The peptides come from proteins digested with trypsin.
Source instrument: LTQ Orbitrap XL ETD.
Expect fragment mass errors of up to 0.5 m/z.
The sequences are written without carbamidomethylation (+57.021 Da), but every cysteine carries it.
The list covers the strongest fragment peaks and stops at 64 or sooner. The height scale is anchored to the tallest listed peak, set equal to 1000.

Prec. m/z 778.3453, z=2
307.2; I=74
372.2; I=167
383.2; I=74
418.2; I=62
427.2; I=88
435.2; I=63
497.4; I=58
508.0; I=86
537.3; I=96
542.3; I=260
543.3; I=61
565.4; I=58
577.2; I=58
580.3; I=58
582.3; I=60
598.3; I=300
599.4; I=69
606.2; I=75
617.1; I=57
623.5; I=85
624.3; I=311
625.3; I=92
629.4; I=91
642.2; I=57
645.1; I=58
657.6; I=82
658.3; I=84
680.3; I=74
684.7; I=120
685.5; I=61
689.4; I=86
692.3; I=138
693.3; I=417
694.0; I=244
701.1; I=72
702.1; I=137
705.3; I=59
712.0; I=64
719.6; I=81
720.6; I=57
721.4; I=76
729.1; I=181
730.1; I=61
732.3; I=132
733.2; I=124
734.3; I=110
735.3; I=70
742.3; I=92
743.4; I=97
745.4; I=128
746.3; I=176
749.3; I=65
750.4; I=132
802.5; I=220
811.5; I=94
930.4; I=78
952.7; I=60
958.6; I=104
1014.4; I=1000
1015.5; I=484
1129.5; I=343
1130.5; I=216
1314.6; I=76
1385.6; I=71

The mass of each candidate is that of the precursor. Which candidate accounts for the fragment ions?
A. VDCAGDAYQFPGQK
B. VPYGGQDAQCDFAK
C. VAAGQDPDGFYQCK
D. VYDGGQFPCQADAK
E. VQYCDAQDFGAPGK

(C)

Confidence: 99%
Identified fragments:
y8: 1014.4
y8+i: 1015.5
y12^2: 693.3
y9: 1129.5
y4: 598.3
b6: 542.3
y6: 802.5
y9+i: 1130.5
y13^2: 729.1
y5: 745.4
b10: 958.6
b9: 811.5
y10^2: 629.4
b5: 427.2
y8^2: 508.0
y11: 1314.6
y2: 307.2
y12: 1385.6
y4+i: 599.4
y3: 435.2
y3-NH3: 418.2
b6+i: 543.3
y4-H2O: 580.3
y9^2: 565.4